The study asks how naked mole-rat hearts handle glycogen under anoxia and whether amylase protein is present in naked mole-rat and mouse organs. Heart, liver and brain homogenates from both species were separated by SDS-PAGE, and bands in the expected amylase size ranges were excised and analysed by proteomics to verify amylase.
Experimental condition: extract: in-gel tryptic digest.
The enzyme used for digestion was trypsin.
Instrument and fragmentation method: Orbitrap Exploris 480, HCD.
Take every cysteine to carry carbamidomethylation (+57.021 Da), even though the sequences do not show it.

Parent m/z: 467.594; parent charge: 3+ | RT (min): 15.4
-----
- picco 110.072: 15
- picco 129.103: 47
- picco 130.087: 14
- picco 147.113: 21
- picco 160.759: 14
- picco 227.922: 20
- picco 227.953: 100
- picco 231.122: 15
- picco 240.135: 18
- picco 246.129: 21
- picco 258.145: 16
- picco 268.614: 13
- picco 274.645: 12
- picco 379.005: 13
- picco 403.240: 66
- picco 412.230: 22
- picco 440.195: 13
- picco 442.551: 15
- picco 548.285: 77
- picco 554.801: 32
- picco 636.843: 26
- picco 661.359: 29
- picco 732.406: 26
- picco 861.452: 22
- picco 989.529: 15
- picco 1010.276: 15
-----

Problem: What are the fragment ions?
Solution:
110.072 → imm. H
129.103 → y1-18
130.087 → y1-17
147.113 → y1
258.145 → y2-17
274.645 → b4^2
412.230 → y3
548.285 → b4
554.801 → b9-18^2
661.359 → b5
732.406 → b6
861.452 → b7
989.529 → b8

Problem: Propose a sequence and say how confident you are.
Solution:
#1 YRVELAEKHQK: 0.99